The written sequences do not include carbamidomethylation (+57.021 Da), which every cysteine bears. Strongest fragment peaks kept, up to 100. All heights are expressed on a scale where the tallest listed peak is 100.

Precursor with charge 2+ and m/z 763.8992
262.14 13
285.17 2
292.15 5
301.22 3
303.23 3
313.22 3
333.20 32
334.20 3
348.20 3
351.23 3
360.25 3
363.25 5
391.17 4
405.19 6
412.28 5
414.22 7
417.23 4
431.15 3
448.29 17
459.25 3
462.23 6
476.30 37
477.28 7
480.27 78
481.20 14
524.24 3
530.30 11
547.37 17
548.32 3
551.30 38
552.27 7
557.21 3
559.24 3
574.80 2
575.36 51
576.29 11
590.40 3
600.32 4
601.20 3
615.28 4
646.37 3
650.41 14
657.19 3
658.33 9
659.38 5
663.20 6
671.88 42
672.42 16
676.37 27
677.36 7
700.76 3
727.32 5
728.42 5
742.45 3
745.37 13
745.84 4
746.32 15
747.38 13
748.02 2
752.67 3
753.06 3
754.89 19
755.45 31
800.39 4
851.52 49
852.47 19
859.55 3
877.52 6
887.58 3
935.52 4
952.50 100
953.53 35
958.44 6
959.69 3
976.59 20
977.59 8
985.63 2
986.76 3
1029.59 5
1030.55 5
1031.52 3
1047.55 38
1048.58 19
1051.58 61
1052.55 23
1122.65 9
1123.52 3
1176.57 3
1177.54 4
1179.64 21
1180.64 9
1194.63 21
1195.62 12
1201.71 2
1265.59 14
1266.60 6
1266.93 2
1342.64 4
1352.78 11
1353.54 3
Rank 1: ALYGAVTSNVAFASR
Match confidence: 99%
Modifications: none
Chemical formula: C68H107N19O21
Monoisotopic mass: 1525.7889 Da
Precursor error: -3.3 ppm
Matched intensity: 81%
Backbone bonds with an ion: 13 of 14
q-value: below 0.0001
Protein: Sugar phosphate transporter domain-containing protein (AB1Y20_005211, A0AB34J576)
Organism: Prymnesium parvum
Observed mass: 1525.784 Da
Order not shown by the fragments: S8-N9
Labelled peaks: 262.14 y2, 333.20 y3, 348.20 b3, 405.19 b4, 448.29 a5, 462.23 y4-H2O, 476.30 b5, 477.28 b5 isotope, 480.27 y4, 481.20 y4 isotope, 547.37 a6, 551.30 y5, 552.27 y5 isotope, 575.36 b6, 576.29 b6 isotope, 650.41 y6, 658.33 b7-H2O, 671.88 y13 2+, 676.37 b7, 677.36 b7 isotope, 728.42 y14 2+, 745.37 b8-H2O, 754.89 precursor-H2O 2+, 851.52 y8, 852.47 y8 isotope, 859.55 b9-H2O, 877.52 b9, 935.52 y9-NH3, 952.50 y9, 953.53 y9 isotope, 958.44 b10-H2O, 976.59 b10, 977.59 b10 isotope, 1029.59 b11-H2O, 1030.55 b11-NH3, 1031.52 b11-NH3 isotope, 1047.55 b11, 1048.58 b11 isotope, 1051.58 y10, 1052.55 y10 isotope, 1122.65 y11, 1123.52 y11 isotope, 1176.57 b12-H2O, 1177.54 b12-NH3, 1179.64 y12, 1180.64 y12 isotope, 1194.63 b12, 1195.62 b12 isotope, 1265.59 b13, 1266.60 b13 isotope, 1342.64 y13, 1352.78 b14

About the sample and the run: Sample origin: Prymnesium parvum. The protein sample was treated with trypsin for digestion. Fragmentation was carried out by CID, with Orbitrap Fusion as the instrument. The fragment scans are low resolution (about ±0.5 m/z).